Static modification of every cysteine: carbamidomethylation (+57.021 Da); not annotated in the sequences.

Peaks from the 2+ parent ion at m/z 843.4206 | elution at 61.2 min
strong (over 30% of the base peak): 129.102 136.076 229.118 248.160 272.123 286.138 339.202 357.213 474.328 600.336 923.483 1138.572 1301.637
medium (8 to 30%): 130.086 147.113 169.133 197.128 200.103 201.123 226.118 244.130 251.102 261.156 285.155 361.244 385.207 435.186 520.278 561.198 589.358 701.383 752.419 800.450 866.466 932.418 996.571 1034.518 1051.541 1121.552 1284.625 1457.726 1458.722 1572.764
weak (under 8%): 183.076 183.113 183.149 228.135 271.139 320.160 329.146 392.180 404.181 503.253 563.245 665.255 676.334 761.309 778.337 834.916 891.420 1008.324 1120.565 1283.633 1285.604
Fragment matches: 147.113 -> y(1) | 248.160 -> y(2) | 361.244 -> y(3) | 474.328 -> y(4) | 589.358 -> y(5) | 752.419 -> y(6) | 866.466 -> y(7) | 923.483 -> y(8) | 1051.541 -> y(9) | 1138.572 -> y(10) | 1301.637 -> y(11) | 1457.726 -> y(13) | 1572.764 -> y(14) | 229.118 -> b(2) | 286.138 -> b(3) | 385.207 -> b(4) | 129.102 -> y(1)-H2O | 130.086 -> y(1)-NH3 | 1034.518 -> y(9)-NH3 | 1120.565 -> y(10)-H2O | 1121.552 -> y(10)-NH3 | 1283.633 -> y(11)-H2O | 201.123 -> a(2) | 357.213 -> a(4) | 834.916 -> parent-NH3^2+ | 251.102 -> YS internal | 272.123 -> N(deam)GV internal | 320.160 -> GVY internal | 392.180 -> YDL internal | 435.186 -> N(deam)GVY internal | 136.076 -> Y immonium | 1458.722 -> y(13) isotope
Top hit: IN(deam)GVYSQGNYDLLTK
Conf.: 98%
Matched intensity: 71%
Bond coverage: 14 of 14
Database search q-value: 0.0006
Protein match: Exo-1,4-beta glucosidase (PBR_0352, D8DY03)
Protein positions: 245-259

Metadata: The biological source of the sample is Segatella baroniae B14. The sample: strain: B14; material: cells; medium: M2-B. Digest: trypsin. Data were collected with HCD fragmentation on Q Exactive HF.